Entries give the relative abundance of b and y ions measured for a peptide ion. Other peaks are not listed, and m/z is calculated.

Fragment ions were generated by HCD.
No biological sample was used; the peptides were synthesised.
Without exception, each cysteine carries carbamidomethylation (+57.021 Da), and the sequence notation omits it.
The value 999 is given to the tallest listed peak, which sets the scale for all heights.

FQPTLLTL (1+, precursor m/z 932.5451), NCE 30
233.150 120 y2
276.134 999 b2
346.234 30 y3
373.187 30 b3
474.235 140 b4
587.319 260 b5
657.418 979 y6
700.403 230 b6
801.451 80 b7

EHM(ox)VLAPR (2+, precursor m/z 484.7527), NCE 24
175.119 60 y1
267.109 709 b2
272.172 460 y2
343.209 749 y3
351.702 40 y6²⁺
414.144 200 b3
420.231 519 y7²⁺
456.293 709 y4
513.213 110 b4
555.361 689 y5
626.297 90 b5
697.334 70 b6
702.397 999 y6

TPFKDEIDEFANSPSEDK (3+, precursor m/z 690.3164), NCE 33
147.113 140 y1
199.108 120 b2
262.140 180 y2
288.137 20 y5²⁺
346.176 70 b3
391.182 90 y3
416.216 20 b7²⁺
424.193 20 y8²⁺
473.729 160 b8²⁺
478.214 130 y4
538.251 130 b9²⁺
575.267 999 y5
589.298 160 b5
611.785 30 b10²⁺
662.299 579 y6
704.325 20 b12²⁺
718.341 200 b6
776.342 739 y7
831.425 140 b7
847.379 679 y8
946.452 190 b8
994.448 240 y9
1075.494 370 b9
1123.490 50 y10
1222.563 60 b10
1238.517 60 y11
1293.600 20 b11

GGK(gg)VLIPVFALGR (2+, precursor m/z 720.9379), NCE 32
175.119 20 y1
232.140 20 y2
345.224 20 y3
357.188 310 b3
416.262 30 y4
456.257 230 b4
563.330 30 y5
569.341 190 b5
662.398 20 y6
663.916 20 y11²⁺
682.425 160 b6
759.451 999 y7
872.535 320 y8
985.619 549 y9
1084.688 290 y10

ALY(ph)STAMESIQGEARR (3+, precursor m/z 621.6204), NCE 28
175.119 30 y1
185.128 120 b2
402.257 10 y3
428.158 100 b3
458.752 40 y8²⁺
515.190 20 b4
523.273 50 y9²⁺
588.793 120 y10²⁺
624.312 160 y11²⁺
674.836 200 y12²⁺
716.380 20 y6
718.352 470 y13²⁺
839.866 999 y14²⁺
896.408 60 y15²⁺

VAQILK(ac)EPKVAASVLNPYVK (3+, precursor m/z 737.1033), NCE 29
147.113 230 y1
171.113 470 b2
246.181 180 y2
299.171 839 b3
412.255 200 b4
460.266 30 y8²⁺
506.297 639 y4
525.340 200 b5
574.856 30 b10²⁺
620.340 290 y5
644.885 30 y12²⁺
693.411 320 y13²⁺
695.445 120 b6
733.424 390 y6
757.932 50 y14²⁺
824.488 100 b7
832.493 130 y7
842.985 589 y15²⁺
899.527 999 y16²⁺
919.525 240 y8
956.069 849 y17²⁺
990.562 250 y9
1020.099 380 y18²⁺
1055.617 280 y19²⁺
1061.599 330 y10
1160.667 100 y11
1385.815 190 y13

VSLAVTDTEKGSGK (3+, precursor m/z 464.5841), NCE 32
147.113 280 y1
187.108 300 b2
204.134 50 y2
300.192 50 b3
348.188 180 y4
353.690 40 y7²⁺
371.229 90 b4
411.204 60 y8²⁺
461.727 609 y9²⁺
476.283 150 y5
511.262 500 y10²⁺
546.780 589 y11²⁺
571.345 180 b6
603.322 270 y12²⁺
605.325 100 y6
646.838 240 y13²⁺
706.373 210 y7
821.400 330 y8
922.448 999 y9
1021.516 280 y10
1092.553 180 y11